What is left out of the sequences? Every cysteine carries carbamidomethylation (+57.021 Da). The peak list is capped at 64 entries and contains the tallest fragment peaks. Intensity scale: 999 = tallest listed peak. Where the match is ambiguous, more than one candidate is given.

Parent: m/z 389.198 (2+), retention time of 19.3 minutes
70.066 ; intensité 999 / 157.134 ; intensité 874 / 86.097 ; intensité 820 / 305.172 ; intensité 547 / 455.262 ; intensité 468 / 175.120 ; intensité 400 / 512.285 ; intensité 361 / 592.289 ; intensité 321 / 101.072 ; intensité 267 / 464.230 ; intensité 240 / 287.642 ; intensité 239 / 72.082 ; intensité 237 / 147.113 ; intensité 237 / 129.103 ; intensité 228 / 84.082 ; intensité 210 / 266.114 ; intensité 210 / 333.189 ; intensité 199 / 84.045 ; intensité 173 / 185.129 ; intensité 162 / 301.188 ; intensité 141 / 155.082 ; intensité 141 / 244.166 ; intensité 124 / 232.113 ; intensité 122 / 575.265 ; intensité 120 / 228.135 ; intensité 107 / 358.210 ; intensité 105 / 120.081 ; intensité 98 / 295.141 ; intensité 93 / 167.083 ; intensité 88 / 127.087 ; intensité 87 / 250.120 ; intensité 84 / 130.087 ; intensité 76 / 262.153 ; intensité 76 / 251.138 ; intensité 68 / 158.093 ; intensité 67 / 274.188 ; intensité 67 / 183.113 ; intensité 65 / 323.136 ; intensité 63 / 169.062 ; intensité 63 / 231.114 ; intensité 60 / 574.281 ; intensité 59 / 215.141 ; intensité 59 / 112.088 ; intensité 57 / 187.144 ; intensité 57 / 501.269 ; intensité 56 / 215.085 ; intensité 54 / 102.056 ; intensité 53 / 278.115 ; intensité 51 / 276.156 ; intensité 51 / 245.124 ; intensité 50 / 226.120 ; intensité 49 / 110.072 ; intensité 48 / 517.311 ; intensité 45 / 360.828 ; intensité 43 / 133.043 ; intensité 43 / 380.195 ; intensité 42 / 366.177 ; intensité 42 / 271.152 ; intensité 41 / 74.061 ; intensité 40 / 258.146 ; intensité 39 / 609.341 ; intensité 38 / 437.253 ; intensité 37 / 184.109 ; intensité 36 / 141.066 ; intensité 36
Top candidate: [Gln->pyro-Glu]-QGPGPGGPK (confidence 99%)
Formula: C34H52N10O11; Matched intensity: 45%; Bonds covered: 7 of 8; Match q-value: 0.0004; Observed mass: 776.381 Da; Order not shown by the fragments: Q1-G2
Ions assigned: Imm-P = 70.07 | y7²⁺ = 305.17 | y5 = 455.26 | y6 = 512.29 | Imm-Q = 101.07 | y1 = 147.11 | y1-H2O = 129.10 | Imm-K-NH3 = 84.08 | b3 = 266.11 | a1 = 84.05 | y3 = 301.19 | y2 = 244.17 | y5²⁺ = 228.14 | y4 = 358.21 | a4 = 295.14 | y1-NH3 = 130.09 | b4 = 323.14 | b2 = 169.06 | parent-H2O²⁺ = 380.20 | internal PGPGG = 366.18 | y7 = 609.34 | a2 = 141.07

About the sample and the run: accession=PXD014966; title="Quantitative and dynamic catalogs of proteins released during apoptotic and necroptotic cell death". Origin (species): Homo sapiens. Sample conditions: time: 7 h; method: label-free. Protein digestion was performed with trypsin. Tandem mass spectra were obtained by HCD.